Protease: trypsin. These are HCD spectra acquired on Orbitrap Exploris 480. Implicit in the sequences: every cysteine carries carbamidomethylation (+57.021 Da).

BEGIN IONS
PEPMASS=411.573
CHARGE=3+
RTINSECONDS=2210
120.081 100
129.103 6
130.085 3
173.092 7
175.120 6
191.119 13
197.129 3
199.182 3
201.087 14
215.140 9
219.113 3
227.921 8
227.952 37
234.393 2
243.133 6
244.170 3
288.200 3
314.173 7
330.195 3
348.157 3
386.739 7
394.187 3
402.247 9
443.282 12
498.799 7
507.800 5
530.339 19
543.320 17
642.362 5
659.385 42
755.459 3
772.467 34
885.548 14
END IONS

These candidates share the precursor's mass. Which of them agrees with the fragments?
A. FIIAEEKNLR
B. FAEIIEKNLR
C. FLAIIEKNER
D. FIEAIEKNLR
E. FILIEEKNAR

FAEIIEKNLR, listed as B.

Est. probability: 0.99
Peak annotations: imm(F) (120.08), internal AE-CO (173.09), y1 (175.12), a2 (191.12), internal AE (201.09), internal EI-CO (215.14), b2 (219.11), internal EI (243.13), y2 (288.20), internal AEI (314.17), y5^2 (330.20), b3 (348.16), y6^2 (386.74), y3 (402.25), y7^2 (443.28), y8-H2O^2 (498.80), y8^2 (507.80), y4 (530.34), y9^2 (543.32), y5-NH3 (642.36), y5 (659.39), y6 (772.47), y7 (885.55)